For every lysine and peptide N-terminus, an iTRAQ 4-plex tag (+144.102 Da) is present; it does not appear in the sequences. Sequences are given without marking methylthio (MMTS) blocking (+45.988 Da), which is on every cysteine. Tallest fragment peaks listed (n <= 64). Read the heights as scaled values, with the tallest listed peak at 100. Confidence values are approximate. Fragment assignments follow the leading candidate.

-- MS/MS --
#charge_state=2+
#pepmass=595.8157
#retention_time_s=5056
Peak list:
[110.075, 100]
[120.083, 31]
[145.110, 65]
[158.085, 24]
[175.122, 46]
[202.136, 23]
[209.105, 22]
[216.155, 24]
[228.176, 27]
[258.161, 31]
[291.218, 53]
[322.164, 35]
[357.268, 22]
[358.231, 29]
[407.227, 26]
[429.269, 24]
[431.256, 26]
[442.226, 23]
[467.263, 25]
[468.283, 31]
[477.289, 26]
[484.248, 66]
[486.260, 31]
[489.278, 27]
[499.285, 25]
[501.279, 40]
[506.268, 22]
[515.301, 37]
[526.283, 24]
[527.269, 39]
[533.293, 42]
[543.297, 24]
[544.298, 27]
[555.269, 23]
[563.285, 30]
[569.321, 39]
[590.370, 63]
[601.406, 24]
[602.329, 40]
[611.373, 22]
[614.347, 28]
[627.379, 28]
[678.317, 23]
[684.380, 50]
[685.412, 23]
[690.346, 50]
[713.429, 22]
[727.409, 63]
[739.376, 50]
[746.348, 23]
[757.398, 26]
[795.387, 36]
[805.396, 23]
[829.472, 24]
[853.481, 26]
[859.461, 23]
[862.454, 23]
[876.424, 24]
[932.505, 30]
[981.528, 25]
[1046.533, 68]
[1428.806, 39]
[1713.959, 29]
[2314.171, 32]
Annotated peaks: y(1) at 175.122; y(5) at 690.346; y(6) at 805.396; y(7) at 876.424; b(4) at 501.279; y(4)-H2O at 486.260; cleaved tag at 145.110
Candidate: GIADWESLR - 90%
Mods: only the fixed ones

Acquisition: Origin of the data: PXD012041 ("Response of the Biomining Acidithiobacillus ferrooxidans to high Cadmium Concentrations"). Species sampled: Acidithiobacillus ferrooxidans ATCC 53993. Recorded for this sample: strain: ATCC 53993; material: cells; itraq mix: control (114), adapted to 100 mM CdSO4 (115), 60 min shock in 75 mM CdSO4 (116). The digesting enzyme was trypsin. The instrument used was TripleTOF 5600.